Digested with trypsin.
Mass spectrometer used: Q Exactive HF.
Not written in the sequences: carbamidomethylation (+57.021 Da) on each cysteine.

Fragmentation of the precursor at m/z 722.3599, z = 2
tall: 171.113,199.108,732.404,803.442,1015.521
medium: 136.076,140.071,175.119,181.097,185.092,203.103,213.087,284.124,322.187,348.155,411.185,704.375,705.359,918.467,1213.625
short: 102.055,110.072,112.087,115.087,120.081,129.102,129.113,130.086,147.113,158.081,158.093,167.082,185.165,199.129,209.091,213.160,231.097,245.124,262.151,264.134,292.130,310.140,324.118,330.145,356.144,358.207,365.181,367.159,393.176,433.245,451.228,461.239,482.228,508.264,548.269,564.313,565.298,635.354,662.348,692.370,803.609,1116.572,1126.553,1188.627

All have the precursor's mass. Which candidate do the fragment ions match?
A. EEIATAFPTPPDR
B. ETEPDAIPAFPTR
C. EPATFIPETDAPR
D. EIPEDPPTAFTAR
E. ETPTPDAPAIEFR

The answer is E, ETPTPDAPAIEFR.

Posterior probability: 99%
Peak identities:
y9	1015.521
internal-TP-CO	171.113
y6	732.404
internal-TP	199.108
y7	803.442
b2-H2O	213.087
y1	175.119
internal-PDA	284.124
y8	918.467
y11	1213.625
y2	322.187
a2	203.103
b4-H2O	411.185
internal-TP-H2O	181.097
y9 2+	508.264
y10	1116.572
b2	231.097
internal-AIEF	461.239
b3-H2O	310.140
y5	635.354
y3	451.228
imm. F	120.081
y4	564.313
y1-NH3	158.093
imm. R-NH3	112.087
internal-PDAPAI	565.298
internal-PTPDA	482.228
a1	102.055
imm. R	129.113